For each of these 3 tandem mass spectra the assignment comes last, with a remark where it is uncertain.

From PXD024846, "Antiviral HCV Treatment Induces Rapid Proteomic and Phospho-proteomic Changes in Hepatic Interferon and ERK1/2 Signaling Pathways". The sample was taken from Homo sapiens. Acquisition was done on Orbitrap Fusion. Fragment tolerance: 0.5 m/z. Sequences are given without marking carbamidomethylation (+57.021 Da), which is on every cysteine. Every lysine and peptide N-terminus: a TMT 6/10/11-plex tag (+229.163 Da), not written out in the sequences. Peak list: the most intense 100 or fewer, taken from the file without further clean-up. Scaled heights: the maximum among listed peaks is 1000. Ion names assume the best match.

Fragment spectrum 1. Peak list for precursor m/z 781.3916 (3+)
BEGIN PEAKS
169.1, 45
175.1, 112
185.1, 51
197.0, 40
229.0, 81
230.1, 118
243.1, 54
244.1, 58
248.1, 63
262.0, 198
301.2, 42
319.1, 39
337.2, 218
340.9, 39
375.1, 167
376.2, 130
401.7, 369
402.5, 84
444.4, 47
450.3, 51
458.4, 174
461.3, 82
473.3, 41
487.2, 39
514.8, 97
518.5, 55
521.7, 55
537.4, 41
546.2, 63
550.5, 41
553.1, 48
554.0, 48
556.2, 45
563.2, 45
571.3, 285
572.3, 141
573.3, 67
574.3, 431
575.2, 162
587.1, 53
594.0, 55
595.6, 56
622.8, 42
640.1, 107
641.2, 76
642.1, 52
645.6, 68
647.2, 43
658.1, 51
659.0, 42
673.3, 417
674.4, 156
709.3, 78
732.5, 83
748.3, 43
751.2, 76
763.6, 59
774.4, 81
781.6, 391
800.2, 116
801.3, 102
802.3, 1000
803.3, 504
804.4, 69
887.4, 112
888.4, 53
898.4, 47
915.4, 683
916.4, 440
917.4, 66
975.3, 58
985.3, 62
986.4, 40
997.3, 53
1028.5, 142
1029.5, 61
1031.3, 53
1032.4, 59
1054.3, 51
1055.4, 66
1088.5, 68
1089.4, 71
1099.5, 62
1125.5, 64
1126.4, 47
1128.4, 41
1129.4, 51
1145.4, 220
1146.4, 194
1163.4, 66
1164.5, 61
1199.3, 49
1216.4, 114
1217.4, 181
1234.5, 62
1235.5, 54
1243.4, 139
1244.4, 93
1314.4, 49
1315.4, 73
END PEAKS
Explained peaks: 175.1 (y1 +R), 262.0 (y2 +S), 375.1 (y3 +L), 571.3 (y5 +PV), 985.3 (y8 +SCS[Phospho]), 1129.4 (y10 +GS), 1243.4 (y12 +GG), 1314.4 (y13 +A), 461.3 (b3 +SGS), 574.3 (b4 +I), 673.3 (b5 +V), 337.2 (b5^2), 802.3 (b6 +E), 401.7 (b6^2), 915.4 (b7 +L), 458.4 (b7^2), 1028.5 (b8 +I), 514.8 (b8^2), 1099.5 (b9 +A), 244.1 (y2-H2O), 800.2 (y7-H3PO4), 1054.3 (y9-H2O), 1055.4 (y9-NH3), 1031.3 (y10-H3PO4), 1088.5 (y11-H3PO4), 1145.4 (y12-H3PO4), 1216.4 (y13-H3PO4), 774.4 (a6), 887.4 (y8-H3PO4 or a7), 572.3 (y5 iso1), 575.2 (b4 iso1), 674.4 (b5 iso1), 803.3 (b6 iso1), 916.4 (b7 iso1), 986.4 (y8 iso1), 1029.5 (b8 iso1), 1146.4 (y12-H3PO4 iso1), 1244.4 (y12 iso1)
ID: SGSIVELIAGGGSSCS[Phospho]PVLSR - 60% or SGSIVELIAGGGSS[Phospho]CSPVLSR - 25% or SGSIVELIAGGGS[Phospho]SCSPVLSR - 15%
Same sequence; the site is what is uncertain.

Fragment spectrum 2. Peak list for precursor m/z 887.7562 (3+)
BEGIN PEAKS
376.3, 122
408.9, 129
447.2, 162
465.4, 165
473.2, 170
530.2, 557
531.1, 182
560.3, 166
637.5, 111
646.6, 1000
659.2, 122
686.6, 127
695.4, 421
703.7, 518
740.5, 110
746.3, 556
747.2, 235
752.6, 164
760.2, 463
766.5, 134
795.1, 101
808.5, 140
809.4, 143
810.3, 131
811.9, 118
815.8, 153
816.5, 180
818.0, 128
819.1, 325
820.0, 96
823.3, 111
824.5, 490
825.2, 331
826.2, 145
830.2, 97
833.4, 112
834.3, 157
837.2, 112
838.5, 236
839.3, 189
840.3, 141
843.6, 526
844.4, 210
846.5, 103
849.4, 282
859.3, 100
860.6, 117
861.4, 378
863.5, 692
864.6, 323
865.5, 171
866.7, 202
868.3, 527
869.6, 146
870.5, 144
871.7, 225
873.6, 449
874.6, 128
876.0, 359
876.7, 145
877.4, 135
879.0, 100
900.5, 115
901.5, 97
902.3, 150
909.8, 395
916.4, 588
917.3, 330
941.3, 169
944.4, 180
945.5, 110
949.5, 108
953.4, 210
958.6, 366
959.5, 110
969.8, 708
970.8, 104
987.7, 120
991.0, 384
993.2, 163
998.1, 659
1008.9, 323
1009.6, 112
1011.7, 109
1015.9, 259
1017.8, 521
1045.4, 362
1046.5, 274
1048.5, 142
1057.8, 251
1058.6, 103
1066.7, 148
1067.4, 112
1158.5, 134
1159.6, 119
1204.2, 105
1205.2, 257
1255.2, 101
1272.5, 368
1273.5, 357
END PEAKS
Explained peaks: 376.3 (y3 +SNR), 473.2 (y4 +P), 530.2 (y5 +G), 659.2 (y6 +E), 746.3 (y7 +S), 859.3 (y8 +I), 916.4 (y9 +G), 1045.4 (y10 +E), 1158.5 (y11 +L), 1272.5 (y12 +N), 818.0 (y15^2 +CSD), 695.4 (b9^2), 752.6 (b10^2 +N), 873.6 (b12^2 +LE), 958.6 (b14^2 +GI), 1066.7 (b16^2 +SE), 408.9 (b5-H3PO4^2), 465.4 (b6-H3PO4^2), 646.6 (b9-H3PO4^2), 824.5 (b12-H3PO4^2), 531.1 (y5 iso1), 747.2 (y7 iso1), 917.3 (y9 iso1), 1046.5 (y10 iso1), 1159.6 (y11 iso1), 1273.5 (y12 iso1)
ID: T[Phospho]LRFSLCSDNLEGISEGPSNR - 50% or TLRFS[Phospho]LCSDNLEGISEGPSNR - 40% or TLRFSLCS[Phospho]DNLEGISEGPSNR - 5%
Same sequence; the site is what is uncertain.

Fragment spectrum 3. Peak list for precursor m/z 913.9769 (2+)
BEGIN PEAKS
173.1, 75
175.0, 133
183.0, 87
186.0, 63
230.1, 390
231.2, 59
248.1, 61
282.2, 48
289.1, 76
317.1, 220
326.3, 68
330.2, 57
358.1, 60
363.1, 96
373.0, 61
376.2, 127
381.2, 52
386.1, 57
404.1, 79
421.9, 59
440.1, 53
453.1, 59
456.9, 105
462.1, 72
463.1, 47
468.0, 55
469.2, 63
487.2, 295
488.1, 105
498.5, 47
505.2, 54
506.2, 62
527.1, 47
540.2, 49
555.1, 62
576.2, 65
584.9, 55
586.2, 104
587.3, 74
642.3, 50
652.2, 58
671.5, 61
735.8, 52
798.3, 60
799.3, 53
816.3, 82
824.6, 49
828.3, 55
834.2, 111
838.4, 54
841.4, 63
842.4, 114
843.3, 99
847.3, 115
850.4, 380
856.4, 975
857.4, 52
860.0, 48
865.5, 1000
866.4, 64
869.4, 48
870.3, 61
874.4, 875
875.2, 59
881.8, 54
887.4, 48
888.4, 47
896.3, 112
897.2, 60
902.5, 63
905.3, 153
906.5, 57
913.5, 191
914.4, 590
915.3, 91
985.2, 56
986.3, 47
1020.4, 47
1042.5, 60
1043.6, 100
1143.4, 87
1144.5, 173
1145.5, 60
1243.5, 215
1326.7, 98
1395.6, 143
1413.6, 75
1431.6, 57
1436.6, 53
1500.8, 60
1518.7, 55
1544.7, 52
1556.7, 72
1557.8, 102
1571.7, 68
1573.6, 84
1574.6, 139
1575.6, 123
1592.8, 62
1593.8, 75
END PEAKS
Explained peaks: 175.0 (y1 +R), 363.1 (y3 +TS), 462.1 (y4 +V), 842.4 (y8), 1042.5 (y10 +EA), 317.1 (b1 +S), 404.1 (b2 +S), 505.2 (b3 +T), 985.2 (b7), 386.1 (b2-H2O), 487.2 (b3-H2O), 586.2 (b4-H2O), 816.3 (b6-H3PO4), 896.3 (b6-H2O), 887.4 (b7-H3PO4), 289.1 (a1), 376.2 (a2), 576.2 (a4), 865.5 (parent-H3PO4^2), 488.1 (b3-H2O iso1), 897.2 (b6-H2O iso1)
ID: SSTVT[Phospho]EAPIAVVTSR - 55% or SST[Phospho]VTEAPIAVVTSR - 20% or SSTVTEAPIAVVTS[Phospho]R - 10% or SS[Phospho]TVTEAPIAVVTSR - 5%
Same sequence; the site is what is uncertain.